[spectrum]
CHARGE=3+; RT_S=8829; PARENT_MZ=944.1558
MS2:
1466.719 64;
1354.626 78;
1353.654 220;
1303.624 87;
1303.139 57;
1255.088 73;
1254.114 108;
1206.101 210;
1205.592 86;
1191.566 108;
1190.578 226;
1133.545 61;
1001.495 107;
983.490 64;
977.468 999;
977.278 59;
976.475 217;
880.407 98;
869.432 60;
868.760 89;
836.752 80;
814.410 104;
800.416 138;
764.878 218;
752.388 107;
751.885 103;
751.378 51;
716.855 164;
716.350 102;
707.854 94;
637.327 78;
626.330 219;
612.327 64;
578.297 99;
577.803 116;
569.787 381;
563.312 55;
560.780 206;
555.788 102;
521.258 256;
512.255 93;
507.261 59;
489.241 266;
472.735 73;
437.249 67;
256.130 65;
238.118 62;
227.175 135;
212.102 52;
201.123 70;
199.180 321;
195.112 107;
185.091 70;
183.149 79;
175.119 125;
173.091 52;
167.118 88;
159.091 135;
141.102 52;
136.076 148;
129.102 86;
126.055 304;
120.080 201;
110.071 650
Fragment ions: y1+ +R at 175.119; y3+ +YV at 437.249; y5+ +AE at 637.327; y8+ +GGQ(deam) at 880.407; y9+ +P at 977.468; y9++ at 489.241; y11+ +GV at 1133.545; y12+ +G at 1190.578; y13+ +Y at 1353.654; y14+ +L at 1466.719; y23++ at 1205.592; y24++ +P at 1254.114; y25+++ +P at 868.760; b2+ +LI at 227.175; a2+ at 199.180; int PP-CO at 167.118; int PS at 185.091; int PP at 195.112; int PGG at 212.102; int PSA-H2O at 238.118; int PSA at 256.130; imm(H) at 110.071; imm(F) at 120.080; imm(Y) at 136.076; y23++ 13C at 1206.101
Possible sequences:
1. LIPPPSALFGFSHLYGGVPGGQ(deam)AEYVR (85%)
2. none of these (15%)
Modifications: deamidation on Q22; Chemical formula: C134H196N32O36; Calculated mass: 2829.4490 Da; Mass error: -1.2 ppm; Bond coverage: 12 of 26; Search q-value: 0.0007; Observed mass: 2829.446 Da; Residues whose order the peaks leave open: P5-H13, G17-V18, G20-Q22, A23-E24, Y25-V26

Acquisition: Proteolysis was carried out with trypsin. Fragment spectra were generated by HCD and measured on Q Exactive.